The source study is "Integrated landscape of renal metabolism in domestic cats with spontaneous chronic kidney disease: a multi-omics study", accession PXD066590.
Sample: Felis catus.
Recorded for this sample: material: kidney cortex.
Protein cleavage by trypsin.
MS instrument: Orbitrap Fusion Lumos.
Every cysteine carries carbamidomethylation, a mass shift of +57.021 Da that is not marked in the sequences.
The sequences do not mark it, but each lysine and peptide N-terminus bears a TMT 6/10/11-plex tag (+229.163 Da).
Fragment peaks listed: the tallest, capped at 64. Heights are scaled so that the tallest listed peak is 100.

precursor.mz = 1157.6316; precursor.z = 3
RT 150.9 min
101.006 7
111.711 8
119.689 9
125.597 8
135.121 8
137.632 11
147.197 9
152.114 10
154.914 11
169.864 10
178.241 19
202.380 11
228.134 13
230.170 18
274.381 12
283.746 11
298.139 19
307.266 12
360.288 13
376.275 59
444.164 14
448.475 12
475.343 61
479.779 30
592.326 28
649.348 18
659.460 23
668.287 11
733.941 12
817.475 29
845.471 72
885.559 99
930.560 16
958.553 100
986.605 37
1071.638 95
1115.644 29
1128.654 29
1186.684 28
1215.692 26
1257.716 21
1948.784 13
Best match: SFQGPVLIGSSQGGVNIEDVAAETPEAIVK
Confidence: confident
Lower-ranked matches: none
Modifications: only the fixed ones
Calculated mass: 3469.8710 Da
Share of listed intensity explained: 76%
Bonds covered: 15 of 29
From protein: Succinate--CoA ligase [ADP-forming] subunit beta, mitochondrial (SUCLA2, A0ABI7ZC75)
Residues: 180-209
Observed mass: 3469.873 Da
Residues whose order the peaks leave open: S1-Q3, P5-V6, S11-V20, P25-E26, A27-I28
Interpreted peaks:
101.006 7 none
111.711 8 none
119.689 9 none
125.597 8 none
135.121 8 none
137.632 11 none
147.197 9 none
152.114 10 none
154.914 11 none
169.864 10 none
178.241 19 none
202.380 11 none
228.134 13 internal-NI
230.170 18 whole tag
274.381 12 none
283.746 11 none
298.139 19 internal-PEA
307.266 12 none
360.288 13 none
376.275 59 y1
444.164 14 none
448.475 12 none
475.343 61 y2
479.779 30 none
592.326 28 b3
649.348 18 b4
659.460 23 y4
668.287 11 none
733.941 12 none
817.475 29 a6
845.471 72 b6
885.559 99 y6
930.560 16 a7
958.553 100 b7
986.605 37 y7
1071.638 95 b8
1115.644 29 y8
1128.654 29 b9
1186.684 28 y9
1215.692 26 b10
1257.716 21 y10
1948.784 13 none